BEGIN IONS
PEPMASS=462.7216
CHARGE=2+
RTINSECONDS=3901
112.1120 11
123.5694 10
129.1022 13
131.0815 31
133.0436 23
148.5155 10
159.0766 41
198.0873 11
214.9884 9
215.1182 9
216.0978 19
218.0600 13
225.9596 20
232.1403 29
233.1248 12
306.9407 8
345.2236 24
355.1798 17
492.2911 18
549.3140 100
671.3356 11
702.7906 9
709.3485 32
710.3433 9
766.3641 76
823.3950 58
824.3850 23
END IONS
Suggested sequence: TGGC[Carbamidomethyl]GFLGR
Assignment confidence: 99%
PTMs: carbamidomethylation on C4 | Precursor error: +0.3 ppm | Cleavages seen: 7 of 8 | Observed mass: 923.429 Da
Identified fragments:
a2	131.08
immonium C(cam)	133.04
b2	159.08
b3-H2O	198.09
b3	216.10
internal GC[Carbamidomethyl]	218.06
y2	232.14
y3	345.22
y6 2+	355.18
y4	492.29
y5	549.31
y6	709.35
y7	766.36
y8	823.40

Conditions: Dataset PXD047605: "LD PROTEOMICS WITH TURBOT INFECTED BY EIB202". Species: Scophthalmus maximus. Sample details: material: liver lipid droplets; time: 48 hours post-injection; treatment: PBS injection (control). The sample was digested using trypsin. Acquisition: HCD on Q Exactive HF.